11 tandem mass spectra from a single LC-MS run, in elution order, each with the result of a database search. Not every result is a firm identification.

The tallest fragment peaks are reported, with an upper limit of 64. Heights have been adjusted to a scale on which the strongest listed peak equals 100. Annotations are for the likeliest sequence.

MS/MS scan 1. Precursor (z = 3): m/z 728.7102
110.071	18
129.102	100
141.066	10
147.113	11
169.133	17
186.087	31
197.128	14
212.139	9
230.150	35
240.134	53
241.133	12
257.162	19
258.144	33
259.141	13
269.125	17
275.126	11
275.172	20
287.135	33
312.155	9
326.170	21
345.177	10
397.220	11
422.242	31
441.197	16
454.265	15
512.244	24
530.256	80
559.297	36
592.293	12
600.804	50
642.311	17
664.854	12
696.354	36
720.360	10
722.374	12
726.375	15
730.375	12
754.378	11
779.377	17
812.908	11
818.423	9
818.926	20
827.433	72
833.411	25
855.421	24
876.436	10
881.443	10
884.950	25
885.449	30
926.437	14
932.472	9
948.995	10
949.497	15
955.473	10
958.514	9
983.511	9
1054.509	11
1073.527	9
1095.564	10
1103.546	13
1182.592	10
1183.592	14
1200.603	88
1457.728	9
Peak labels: y_1 +K (147.113) | y_2 +Q (275.172) | y_3 +F (422.242) | y_4 +H (559.297) | y_5 +H (696.354) | y_6 +H (833.411) | y_7 +V (932.472) | y_9 +GN (1103.546) | y_10 +P (1200.603) | y_10²⁺ (600.804) | y_11²⁺ +K (664.854) | y_12 +E (1457.728) | y_14²⁺ +PV (827.433) | y_15²⁺ +D (884.950) | y_16²⁺ +K (948.995) | b_3 +GGA (186.087) | b_4 +T (287.135) | b_6 +KD (530.256) | b_8 +PV (726.375) | b_9 +E (855.421) | b_10 +K (983.511) | b_16²⁺ (812.908) | b_17²⁺ +H (881.443) | y_1-H2O (129.102) | y_2-H2O (257.162) | y_2-NH3 (258.144) | y_10-NH3²⁺ (592.293) | y_12-H2O²⁺ (720.360) | y_14-H2O²⁺ (818.423) | y_14-NH3²⁺ (818.926) | y_15-NH3²⁺ (876.436) | b_4-H2O (269.125) | b_5-H2O (397.220) | b_6-H2O (512.244) | a_4 (259.141) | precursor-H2O³⁺ (722.374) | internal PV-CO (169.133) | internal PV (197.128) | internal TK-H2O (212.139) | internal TK (230.150) | internal HH (275.126) | internal DPV (312.155) | internal PVE (326.170) | internal TKD (345.177) | internal DPVE (441.197) | internal PVEK (454.265) | internal PGNVHH (642.311) | imm. H (110.071) | y_15²⁺+i (885.449) | y_16²⁺+i (949.497)
Interpretation: GGATKDPVEKPGNVHHHFQK picked at isotope +1
Posterior probability: 0.99
Cleavages seen: 15 of 19

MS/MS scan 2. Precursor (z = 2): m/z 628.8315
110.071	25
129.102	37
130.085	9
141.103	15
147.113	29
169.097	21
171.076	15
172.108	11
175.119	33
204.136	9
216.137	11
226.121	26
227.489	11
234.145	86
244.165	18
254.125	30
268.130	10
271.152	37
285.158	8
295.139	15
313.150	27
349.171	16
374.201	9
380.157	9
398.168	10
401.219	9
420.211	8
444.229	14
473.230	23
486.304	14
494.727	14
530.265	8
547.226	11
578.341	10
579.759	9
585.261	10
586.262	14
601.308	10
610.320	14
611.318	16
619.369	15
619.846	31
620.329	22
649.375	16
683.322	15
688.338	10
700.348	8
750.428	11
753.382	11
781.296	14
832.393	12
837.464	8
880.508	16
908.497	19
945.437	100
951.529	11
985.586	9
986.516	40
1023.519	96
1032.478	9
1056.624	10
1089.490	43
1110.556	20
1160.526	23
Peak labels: y_1 +K (147.113) | y_2 +S (234.145) | y_3 +N[Deamidated] (349.171) | y_4 +A (420.211) | y_10 (986.516) | b_2 +NR (271.152) | b_5 +PPL (578.341) | b_6 +A (649.375) | b_7 +T (750.428) | b_8 +S (837.464) | b_9 +A (908.497) | b_10 +N[Deamidated] (1023.519) | b_11 +S (1110.556) | y_1-H2O (129.102) | y_1-NH3 (130.085) | y_2-H2O (216.137) | b_2-NH3 (254.125) | precursor-NH3²⁺ (620.329)
Interpretation: NRPPLATSAN[Deamidated]SK
Posterior probability: 0.99
Cleavages seen: 8 of 11

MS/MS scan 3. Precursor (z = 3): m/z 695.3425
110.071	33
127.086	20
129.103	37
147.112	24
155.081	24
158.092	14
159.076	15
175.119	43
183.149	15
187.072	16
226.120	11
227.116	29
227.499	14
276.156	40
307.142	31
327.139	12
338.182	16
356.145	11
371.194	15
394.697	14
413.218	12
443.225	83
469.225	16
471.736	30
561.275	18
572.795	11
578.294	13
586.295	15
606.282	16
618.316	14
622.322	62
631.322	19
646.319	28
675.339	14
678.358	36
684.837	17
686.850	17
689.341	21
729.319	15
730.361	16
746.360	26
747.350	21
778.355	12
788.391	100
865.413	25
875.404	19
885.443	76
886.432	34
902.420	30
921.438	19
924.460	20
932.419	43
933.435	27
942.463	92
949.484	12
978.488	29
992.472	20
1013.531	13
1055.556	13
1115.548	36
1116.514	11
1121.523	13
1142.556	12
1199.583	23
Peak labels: y_1 +R (175.119) | y_5 (618.316) | y_6 +G (675.339) | y_7 +P[Oxidation] (788.391) | y_7²⁺ (394.697) | y_8 +P (885.443) | y_8²⁺ (443.225) | y_9 +G (942.463) | y_9²⁺ (471.736) | y_10 +I (1055.556) | y_19²⁺ (949.484) | b_2 +GE (187.072) | b_8 (747.350) | b_9 +Q (875.404) | b_10 +G (932.419) | b_12 +PI (1142.556) | b_13 +G (1199.583) | y_1-NH3 (158.092) | y_9-H2O (924.460) | b_8-H2O (729.319) | a_2 (159.076) | precursor-H2O³⁺ (689.341) | internal GP-CO (127.086) | internal GP (155.081) | internal P[Oxidation]GPHGV (561.275) | imm. H (110.071)
Interpretation: GEP[Oxidation]GPHGVQGPIGPP[Oxidation]GEEGKR
Posterior probability: 0.70

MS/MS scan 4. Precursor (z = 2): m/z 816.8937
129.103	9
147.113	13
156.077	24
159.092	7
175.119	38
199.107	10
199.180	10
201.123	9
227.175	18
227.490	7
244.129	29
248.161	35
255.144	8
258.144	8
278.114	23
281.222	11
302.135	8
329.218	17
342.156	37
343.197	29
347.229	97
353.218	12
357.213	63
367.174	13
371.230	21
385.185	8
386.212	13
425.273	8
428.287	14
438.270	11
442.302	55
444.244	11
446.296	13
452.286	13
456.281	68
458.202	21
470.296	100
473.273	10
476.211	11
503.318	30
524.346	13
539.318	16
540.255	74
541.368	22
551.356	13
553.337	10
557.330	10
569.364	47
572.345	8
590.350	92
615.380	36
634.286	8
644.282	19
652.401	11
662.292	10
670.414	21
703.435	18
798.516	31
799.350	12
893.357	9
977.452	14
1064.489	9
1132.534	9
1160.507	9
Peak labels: y_1 +K (147.113) | y_4 +PTQ (473.273) | y_5 +V (572.345) | b_8 (893.357) | b_11 +PAV (1160.507) | y_1-H2O (129.103) | y_2-NH3 (258.144) | a_11 (1132.534)
Interpretation: VLQDDQGDPAVPTQK with a sodium ion in place of a proton (+21.982 Da) (unlocalised)
Posterior probability: 0.35

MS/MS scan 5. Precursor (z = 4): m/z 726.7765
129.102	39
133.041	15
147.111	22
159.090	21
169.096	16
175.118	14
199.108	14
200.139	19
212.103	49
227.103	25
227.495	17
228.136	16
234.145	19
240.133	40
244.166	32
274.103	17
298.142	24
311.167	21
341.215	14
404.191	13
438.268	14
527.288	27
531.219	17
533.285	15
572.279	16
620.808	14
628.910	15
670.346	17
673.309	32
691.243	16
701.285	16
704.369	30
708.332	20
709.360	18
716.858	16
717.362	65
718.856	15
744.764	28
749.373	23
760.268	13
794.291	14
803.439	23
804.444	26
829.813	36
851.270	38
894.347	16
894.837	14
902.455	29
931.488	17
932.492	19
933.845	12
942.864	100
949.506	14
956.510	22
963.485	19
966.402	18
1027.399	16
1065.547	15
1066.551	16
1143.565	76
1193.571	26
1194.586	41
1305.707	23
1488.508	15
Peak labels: y_1 +K (147.111) | y_2 +P (244.166) | y_3 +C[Carbamidomethyl] (404.191) | y_5 +HC[Carbamidomethyl] (701.285) | y_7 +HQ (966.402) | y_11 (1488.508) | y_11²⁺ (744.764) | y_12²⁺ +V (794.291) | y_13²⁺ +A (829.813) | y_14²⁺ +E (894.347) | y_15²⁺ +P (942.864) | y_15³⁺ (628.910) | b_3 +SGE (274.103) | b_5 +WA (531.219) | b_6 +C[Carbamidomethyl] (691.243) | b_7 +C[Carbamidomethyl] (851.270) | y_1-H2O (129.102) | y_15-H2O²⁺ (933.845) | imm. C(cam) (133.041) | imm. W (159.090)
Interpretation: SGEWAC[Carbamidomethyl]C[Carbamidomethyl]PAPEAVC[Carbamidomethyl]C[Carbamidomethyl]SDHQHC[Carbamidomethyl]C[Carbamidomethyl]PK picked at isotope +1
Posterior probability: 0.99
Cleavages seen: 14 of 23

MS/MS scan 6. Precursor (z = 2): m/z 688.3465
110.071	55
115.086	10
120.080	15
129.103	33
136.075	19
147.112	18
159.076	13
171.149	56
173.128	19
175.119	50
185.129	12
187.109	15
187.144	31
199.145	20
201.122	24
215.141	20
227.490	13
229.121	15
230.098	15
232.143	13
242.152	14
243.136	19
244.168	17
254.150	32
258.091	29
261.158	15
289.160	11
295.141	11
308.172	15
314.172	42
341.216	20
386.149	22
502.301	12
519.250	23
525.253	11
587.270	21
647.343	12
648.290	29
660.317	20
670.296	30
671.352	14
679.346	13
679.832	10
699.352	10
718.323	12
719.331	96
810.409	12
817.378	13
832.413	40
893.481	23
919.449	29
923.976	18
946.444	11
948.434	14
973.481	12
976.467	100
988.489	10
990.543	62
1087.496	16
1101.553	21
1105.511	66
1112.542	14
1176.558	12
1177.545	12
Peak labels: y_1 +K (147.112) | y_2 +P (244.168) | y_3 +P (341.216) | y_8 (893.481) | y_9 +P (990.543) | b_2 +PC[Carbamidomethyl] (258.091) | b_3 +Q (386.149) | y_1-H2O (129.103) | a_2 (230.098) | precursor-H2O²⁺ (679.346) | precursor-NH3²⁺ (679.832)
Interpretation: PC[Carbamidomethyl]QPPPVVC[Carbamidomethyl]PPK
Posterior probability: 0.99
Cleavages seen: 6 of 11

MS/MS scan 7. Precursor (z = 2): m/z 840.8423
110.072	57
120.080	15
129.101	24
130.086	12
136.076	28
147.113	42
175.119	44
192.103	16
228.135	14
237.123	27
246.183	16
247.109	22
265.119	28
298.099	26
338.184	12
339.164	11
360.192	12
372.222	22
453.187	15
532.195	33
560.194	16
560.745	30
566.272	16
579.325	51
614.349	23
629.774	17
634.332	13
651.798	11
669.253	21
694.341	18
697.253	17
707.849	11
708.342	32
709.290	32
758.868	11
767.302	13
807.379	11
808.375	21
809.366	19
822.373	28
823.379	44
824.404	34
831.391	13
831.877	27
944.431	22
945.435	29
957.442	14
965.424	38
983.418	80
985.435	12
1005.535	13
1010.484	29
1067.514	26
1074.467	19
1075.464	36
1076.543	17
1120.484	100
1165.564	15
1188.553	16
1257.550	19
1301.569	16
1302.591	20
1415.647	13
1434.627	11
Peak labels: y_1 +R (175.119) | y_5 (579.325) | y_6 +D (694.341) | y_7 +E (823.379) | y_8 +C[Carbamidomethyl] (983.418) | y_9 +H (1120.484) | y_9²⁺ (560.745) | y_10 +H (1257.550) | y_11²⁺ +C[Carbamidomethyl] (709.290) | b_4 (560.194) | b_5 +H (697.253) | y_6-NH3²⁺ (339.164) | y_8-H2O (965.424) | a_4 (532.195) | a_5 (669.253) | imm. H (110.072) | imm. F (120.080)
Interpretation: FDC[Carbamidomethyl]HHC[Carbamidomethyl]EDSLFGR picked at isotope +1
Posterior probability: 0.99
Cleavages seen: 8 of 12

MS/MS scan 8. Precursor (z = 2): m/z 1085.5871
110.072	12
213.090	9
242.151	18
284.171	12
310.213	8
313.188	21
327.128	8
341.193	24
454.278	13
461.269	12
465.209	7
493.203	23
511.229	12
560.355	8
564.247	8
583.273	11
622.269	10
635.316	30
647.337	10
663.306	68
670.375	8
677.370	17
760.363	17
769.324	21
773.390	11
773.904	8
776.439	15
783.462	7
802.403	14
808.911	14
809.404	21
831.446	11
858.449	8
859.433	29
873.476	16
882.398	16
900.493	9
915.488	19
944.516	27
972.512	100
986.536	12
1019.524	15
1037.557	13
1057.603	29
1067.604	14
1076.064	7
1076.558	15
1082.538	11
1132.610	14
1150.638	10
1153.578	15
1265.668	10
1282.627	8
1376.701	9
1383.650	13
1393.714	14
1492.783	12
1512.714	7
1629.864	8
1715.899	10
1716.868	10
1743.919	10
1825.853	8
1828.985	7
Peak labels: y_2 +HK (284.171) | y_3 +G (341.193) | y_4 +I (454.278) | y_8 (900.493) | y_9 +H (1037.557) | y_10 +I (1150.638) | y_11 +D (1265.668) | y_12 +Q (1393.714) | y_13 +V (1492.783) | y_14 +H (1629.864) | y_15 +N (1743.919) | b_3 +AVA (242.151) | b_4 +A (313.188) | b_7 +INH (677.370) | b_8 +V (776.439) | b_10 +QD (1019.524) | b_11 +I (1132.610) | b_14²⁺ +HFE (773.390) | b_15²⁺ +A (808.911) | b_16 +V (1715.899) | b_16²⁺ (858.449) | b_17 +I (1828.985) | y_12-NH3 (1376.701) | precursor-H2O²⁺ (1076.064) | precursor-NH3²⁺ (1076.558) | imm. H (110.072)
Interpretation: AVAAINHVQDIHFEAVIGHK picked at isotope +1
Posterior probability: 0.99
Cleavages seen: 15 of 19

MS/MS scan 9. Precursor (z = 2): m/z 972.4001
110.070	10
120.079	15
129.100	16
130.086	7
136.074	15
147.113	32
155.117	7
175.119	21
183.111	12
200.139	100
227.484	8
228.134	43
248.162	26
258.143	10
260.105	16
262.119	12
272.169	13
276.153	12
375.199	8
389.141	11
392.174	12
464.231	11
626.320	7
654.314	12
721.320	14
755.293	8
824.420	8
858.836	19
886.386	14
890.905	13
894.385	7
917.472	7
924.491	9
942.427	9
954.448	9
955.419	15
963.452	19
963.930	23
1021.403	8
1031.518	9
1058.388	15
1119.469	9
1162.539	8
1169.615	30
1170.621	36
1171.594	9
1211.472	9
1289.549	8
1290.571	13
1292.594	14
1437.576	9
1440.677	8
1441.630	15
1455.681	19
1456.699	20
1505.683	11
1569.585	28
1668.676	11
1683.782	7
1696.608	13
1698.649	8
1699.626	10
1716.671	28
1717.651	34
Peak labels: y_1 +K (147.113) | y_2 +T (248.162) | y_4 +SE (464.231) | y_8 (886.386) | y_11 +TSD[Cation:Na] (1211.472) | y_14 +NED (1569.585) | y_15 +F (1716.671) | y_15²⁺ (858.836) | b_2 +NI (228.134) | b_3 +F (375.199) | b_9 (1058.388) | b_15 (1696.608) | y_1-H2O (129.100) | y_1-NH3 (130.086) | y_7-H2O (721.320) | y_15-H2O (1698.649) | y_15-NH3 (1699.626) | a_2 (200.139) | internal FN (262.119) | imm. F (120.079)
Interpretation: NIFNEDTSDFSGMSETK and a sodium ion in place of a proton (+21.982 Da), position not fixed by the fragments
Posterior probability: 0.40

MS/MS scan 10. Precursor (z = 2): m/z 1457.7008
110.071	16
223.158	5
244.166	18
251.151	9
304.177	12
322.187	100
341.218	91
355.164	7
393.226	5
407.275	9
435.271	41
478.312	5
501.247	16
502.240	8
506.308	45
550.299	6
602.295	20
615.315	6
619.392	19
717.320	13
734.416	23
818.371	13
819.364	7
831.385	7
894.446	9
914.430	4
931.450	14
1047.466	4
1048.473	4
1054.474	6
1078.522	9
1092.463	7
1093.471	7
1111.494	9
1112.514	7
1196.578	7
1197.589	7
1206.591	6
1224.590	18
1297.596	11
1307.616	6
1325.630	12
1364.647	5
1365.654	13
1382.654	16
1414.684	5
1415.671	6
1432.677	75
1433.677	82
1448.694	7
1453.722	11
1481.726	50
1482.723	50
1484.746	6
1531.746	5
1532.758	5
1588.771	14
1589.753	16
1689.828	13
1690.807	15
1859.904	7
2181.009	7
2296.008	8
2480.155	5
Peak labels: y_2 +PK (244.166) | y_3 +P (341.218) | y_4 +C[Carbamidomethyl] (501.247) | y_5 +T (602.295) | y_6 +D (717.320) | y_7 +T (818.371) | y_8 +L (931.450) | y_9 +F (1078.522) | y_10 +Q (1206.591) | y_12 +PE (1432.677) | y_13 +V (1531.746) | y_14 +G (1588.771) | y_15 +T (1689.828) | y_17 +GL (1859.904) | b_3 +AIH (322.187) | b_4 +I (435.271) | b_5 +A (506.308) | b_6 +L (619.392) | b_7 +D (734.416) | b_8 +C[Carbamidomethyl] (894.446) | b_9 +C[Carbamidomethyl] (1054.474) | b_10 +G (1111.494) | b_11 +L (1224.590) | b_12 +T (1325.630) | b_13 +G (1382.654) | b_14 +V (1481.726) | y_8-NH3 (914.430) | y_12-H2O (1414.684) | y_12-NH3 (1415.671) | b_3-H2O (304.177) | b_12-H2O (1307.616) | b_13-H2O (1364.647) | a_4 (407.275) | a_5 (478.312) | a_14 (1453.722) | precursor-NH3²⁺ (1448.694) | internal IH (251.151) | internal PEQFL (615.315) | imm. H (110.071) | b_13-H2O+i (1365.654) | y_12+i (1433.677) | b_14+i (1482.723) | y_13+i (1532.758)
Interpretation: AIHIALDC[Carbamidomethyl]C[Carbamidomethyl]GLTGVPEQFLTDTC[Carbamidomethyl]PPK picked at isotope +1
Posterior probability: 0.90
Cleavages seen: 21 of 25

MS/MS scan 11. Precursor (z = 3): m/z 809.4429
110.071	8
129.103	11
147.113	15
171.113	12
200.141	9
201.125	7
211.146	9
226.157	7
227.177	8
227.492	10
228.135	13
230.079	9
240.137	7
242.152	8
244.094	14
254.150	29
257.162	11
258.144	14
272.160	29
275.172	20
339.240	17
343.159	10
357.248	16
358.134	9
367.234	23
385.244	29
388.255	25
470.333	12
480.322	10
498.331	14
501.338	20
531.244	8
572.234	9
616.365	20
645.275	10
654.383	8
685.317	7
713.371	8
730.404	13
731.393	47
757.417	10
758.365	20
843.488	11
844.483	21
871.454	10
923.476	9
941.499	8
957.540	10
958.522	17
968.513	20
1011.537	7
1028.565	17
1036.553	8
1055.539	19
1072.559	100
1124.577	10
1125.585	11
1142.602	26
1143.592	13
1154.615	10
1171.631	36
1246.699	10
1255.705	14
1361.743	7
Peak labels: y_1 +K (147.113) | y_2 +Q (275.172) | y_3 +L (388.255) | y_4 +I (501.338) | y_5 +D (616.365) | y_6 +N[Deamidated] (731.393) | y_7 +L (844.483) | y_8 +N (958.522) | y_9 +N (1072.559) | y_10 +V (1171.631) | b_2 +IG (171.113) | b_3 +T (272.160) | b_4 +I (385.244) | b_5 +I (498.331) | b_10 (1028.565) | b_11 +N (1142.602) | b_12 +L (1255.705) | y_1-H2O (129.103) | y_2-H2O (257.162) | y_2-NH3 (258.144) | y_8-NH3 (941.499) | y_9-NH3 (1055.539) | y_10-NH3 (1154.615) | b_3-H2O (254.150) | b_4-H2O (367.234) | b_5-H2O (480.322) | b_7-H2O (654.383) | b_10-NH3 (1011.537) | b_11-NH3 (1125.585) | a_4 (357.248) | a_5 (470.333) | internal LN-CO (200.141) | internal IS (201.125) | internal II (227.177) | internal LN (228.135) | internal NE (244.094) | internal NLN[Deamidated] (343.159) | internal NEN (358.134)
Interpretation: IGTIISSLNENLVNNLN[Deamidated]DILQK
Posterior probability: 0.90
Next best: IGTIISSLNENLVNN[Deamidated]LNDILQK - 0.05
Cleavages seen: 16 of 21

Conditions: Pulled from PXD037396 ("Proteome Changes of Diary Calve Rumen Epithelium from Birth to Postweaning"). The sample comes from Bos taurus. For digestion, trypsin was used. Acquisition: HCD on Q Exactive HF.